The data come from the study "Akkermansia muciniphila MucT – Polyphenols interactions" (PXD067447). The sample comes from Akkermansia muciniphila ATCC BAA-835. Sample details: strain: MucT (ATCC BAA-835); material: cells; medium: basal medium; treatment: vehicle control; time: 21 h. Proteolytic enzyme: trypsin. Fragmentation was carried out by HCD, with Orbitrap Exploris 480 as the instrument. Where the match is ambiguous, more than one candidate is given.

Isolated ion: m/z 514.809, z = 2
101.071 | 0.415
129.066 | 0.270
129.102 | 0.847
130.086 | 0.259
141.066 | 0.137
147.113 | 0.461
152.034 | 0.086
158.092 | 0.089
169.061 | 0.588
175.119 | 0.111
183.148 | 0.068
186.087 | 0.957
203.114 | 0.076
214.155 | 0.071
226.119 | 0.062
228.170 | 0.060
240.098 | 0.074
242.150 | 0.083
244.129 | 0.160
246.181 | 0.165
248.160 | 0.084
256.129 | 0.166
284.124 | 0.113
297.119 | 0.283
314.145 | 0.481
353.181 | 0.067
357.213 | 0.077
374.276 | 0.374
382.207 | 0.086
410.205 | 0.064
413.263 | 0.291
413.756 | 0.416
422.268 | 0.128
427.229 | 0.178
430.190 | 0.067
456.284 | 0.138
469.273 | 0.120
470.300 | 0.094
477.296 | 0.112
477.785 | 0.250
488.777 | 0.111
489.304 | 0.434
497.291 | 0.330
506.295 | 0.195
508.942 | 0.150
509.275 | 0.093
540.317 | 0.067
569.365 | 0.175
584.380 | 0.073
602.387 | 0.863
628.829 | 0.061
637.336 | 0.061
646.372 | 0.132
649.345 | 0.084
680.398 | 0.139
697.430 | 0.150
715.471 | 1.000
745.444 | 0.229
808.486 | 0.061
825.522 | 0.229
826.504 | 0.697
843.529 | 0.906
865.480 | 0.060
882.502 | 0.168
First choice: GQQLLDKVK (0.99)
Elemental formula: C45H81N13O14; Calculated mass: 1027.6026 Da; Cleavages seen: 7 of 8; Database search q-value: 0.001; Protein: Ice-binding protein C-terminal domain-containing protein (Amuc_0789, B2UQ88); Taxon: Akkermansia muciniphila; Neutral mass: 1027.603 Da; Order not fixed by the main ion series: G1-Q2
Identified fragments: y(6) 715.471, b(2) 186.087, y(7) 843.529, y(5) 602.387, y(1)-H2O 129.102, y(7)-NH3 826.504, b(2)-NH3 169.061, b(3) 314.145, y(1) 147.113, y(4) 489.304, y(7)-NH3²⁺ 413.756, imm(Q) 101.071, y(3) 374.276, y(7)-H2O²⁺ 413.263, b(3)-NH3 297.119, y(1)-NH3 130.086, y(8)-NH3²⁺ 477.785, y(7)-H2O 825.522, parent-NH3²⁺ 506.295, b(4) 427.229, b(8) 882.502, y(2) 246.181, internal DK 244.129, internal LDKV 456.284, y(7)²⁺ 422.268, y(8)-H2O²⁺ 477.296, internal LLDK 470.300, a(2) 158.092, internal QL 242.150, internal LDK 357.213, y(5)-H2O 584.380, internal QL-CO 214.155, b(5) 540.317, b(4)-NH3 410.205, b(6)-H2O 637.336, y(2)-H2O 228.170, b(8)-NH3 865.480